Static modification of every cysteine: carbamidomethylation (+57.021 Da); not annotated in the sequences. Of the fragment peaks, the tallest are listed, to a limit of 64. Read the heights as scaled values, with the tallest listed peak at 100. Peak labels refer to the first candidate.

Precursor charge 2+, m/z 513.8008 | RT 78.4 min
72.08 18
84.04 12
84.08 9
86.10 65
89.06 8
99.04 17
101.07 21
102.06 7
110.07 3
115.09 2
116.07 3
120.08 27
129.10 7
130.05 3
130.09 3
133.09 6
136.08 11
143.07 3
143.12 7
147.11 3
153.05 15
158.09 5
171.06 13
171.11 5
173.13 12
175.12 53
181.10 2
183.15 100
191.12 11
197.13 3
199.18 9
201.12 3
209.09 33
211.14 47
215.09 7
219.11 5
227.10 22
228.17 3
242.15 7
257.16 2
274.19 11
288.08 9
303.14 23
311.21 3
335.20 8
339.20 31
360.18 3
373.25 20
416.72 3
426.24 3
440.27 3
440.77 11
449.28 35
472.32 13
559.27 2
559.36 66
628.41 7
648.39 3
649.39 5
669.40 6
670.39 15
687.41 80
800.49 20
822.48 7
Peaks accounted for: {"183.15": "int(PL-CO)", "687.41": "y6", "559.36": "y5", "86.10": "imm L/I", "175.12": "y1", "211.14": "int(PL)", "449.28": "y8++", "209.09": "b2-H2O", "339.20": "int(PLQ)", "227.10": "b2", "101.07": "imm Q", "373.25": "y3", "800.49": "y7", "72.08": "imm V", "670.39": "y6-NH3", "472.32": "y4", "84.04": "imm Q-NH3", "274.19": "y2", "335.20": "y6-H2O++", "242.15": "int(LQ)", "102.06": "a1", "669.40": "y6-H2O", "158.09": "y1-NH3", "440.27": "y8-H2O++", "130.05": "b1", "426.24": "int(PLQS)", "257.16": "y2-NH3"}
Rank 1: [Acetyl]-SPLQSVVVR
Match probability: 0.99
Monoisotopic mass: 1025.5869 Da
Precursor mass error: +0.1 ppm
Intensity explained: 72%
Neutral mass: 1025.587 Da
Residues the ladder does not order: none

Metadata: The material is from Homo sapiens. The sample: strain: SNU175. Protease for the digest: trypsin. Note that fragmentation was by HCD.